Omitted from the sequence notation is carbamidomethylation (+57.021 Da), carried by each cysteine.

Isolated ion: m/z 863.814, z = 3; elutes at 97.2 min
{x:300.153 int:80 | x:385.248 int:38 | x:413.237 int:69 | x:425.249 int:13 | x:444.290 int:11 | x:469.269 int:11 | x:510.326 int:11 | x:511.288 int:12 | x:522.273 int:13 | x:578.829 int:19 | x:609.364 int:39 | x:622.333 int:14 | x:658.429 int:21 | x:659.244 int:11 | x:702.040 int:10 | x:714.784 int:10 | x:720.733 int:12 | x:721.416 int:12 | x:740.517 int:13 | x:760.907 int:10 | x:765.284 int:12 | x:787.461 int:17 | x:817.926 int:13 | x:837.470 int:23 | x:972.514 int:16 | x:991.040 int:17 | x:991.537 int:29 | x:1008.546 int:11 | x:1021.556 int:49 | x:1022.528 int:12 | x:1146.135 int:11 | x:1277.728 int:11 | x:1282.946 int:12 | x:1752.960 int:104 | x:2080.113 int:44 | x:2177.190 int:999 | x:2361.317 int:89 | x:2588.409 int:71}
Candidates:
#1 VEALPVEVPEHIAALSFETLAVVR, 0.90
Elemental formula: C119H193N29O35 | Calculated monoisotopic mass: 2588.4214 Da | Observed mass: 2588.420 Da | Order not fixed by the main ion series: V1-E2, E7-V8, P9-L15, S16-F17, T19-L20, A21-R24
What each peak is: {"300.153": "b3", "413.237": "b4", "444.290": "y4", "511.288": "y9++", "609.364": "b6", "658.429": "y6", "787.461": "y7", "837.470": "b8", "991.040": "y18++", "991.537": "y18++ isotope", "1021.556": "y9", "1752.960": "y16", "2080.113": "y19", "2177.190": "y20", "2361.317": "y22"}

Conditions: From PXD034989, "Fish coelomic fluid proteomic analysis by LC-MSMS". The protein sample was treated with trypsin for digestion. Measurements were performed with timsTOF Pro as the instrument.